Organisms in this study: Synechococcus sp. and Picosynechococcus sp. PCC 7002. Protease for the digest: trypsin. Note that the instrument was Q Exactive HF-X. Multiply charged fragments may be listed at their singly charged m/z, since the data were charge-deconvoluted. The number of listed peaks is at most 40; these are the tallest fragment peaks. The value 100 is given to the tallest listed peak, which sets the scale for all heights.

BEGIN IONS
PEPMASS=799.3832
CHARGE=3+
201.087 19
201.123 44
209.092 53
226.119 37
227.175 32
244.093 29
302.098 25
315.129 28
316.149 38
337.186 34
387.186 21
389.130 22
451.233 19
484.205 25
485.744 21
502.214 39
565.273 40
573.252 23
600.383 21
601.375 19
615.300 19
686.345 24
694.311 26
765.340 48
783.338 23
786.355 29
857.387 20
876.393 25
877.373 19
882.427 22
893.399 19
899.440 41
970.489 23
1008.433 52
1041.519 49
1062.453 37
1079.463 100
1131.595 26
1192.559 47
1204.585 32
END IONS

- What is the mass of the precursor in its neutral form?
  Using (m/z − 1.00728) × 3, the mass is 2395.128 Da.

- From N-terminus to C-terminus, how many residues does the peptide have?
  22 residues long.

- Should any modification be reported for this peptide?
  Yes. The peptide carries the following: oxidation to kynurenine on W22.

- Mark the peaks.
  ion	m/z
internal-AE	201.087
b_2	201.123
y_1	209.092
y_3^2	226.119
internal-DQ	244.093
internal-DAD	302.098
internal-ADQ	315.129
b_3	316.149
y_2	337.186
b_4	387.186
internal-SDAD	389.130
y_3	451.233
b_5-H2O	484.205
b_5	502.214
y_4	565.273
b_6	615.300
b_7	686.345
y_5	694.311
y_6	765.340
b_8-NH3	783.338
y_7-NH3	876.393
b_9-NH3	882.427
y_7	893.399
b_9	899.440
b_10	970.489
y_8	1008.433
b_11	1041.519
y_9-NH3	1062.453
y_9	1079.463
y_10	1192.559
b_12	1204.585

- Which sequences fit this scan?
  1. LSDADIANVAAYIADQAENNKW[Trp->Kynurenin], fairly confident

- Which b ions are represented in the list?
  b2, b3, b4, b5, b6, b7, b9, b10, b11 and b12.

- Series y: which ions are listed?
  y1, y2, y3, y4, y5, y6, y7, y8, y9 and y10.

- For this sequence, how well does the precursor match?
  The m/z should be 799.3837 in theory, so the error is -0.6 ppm.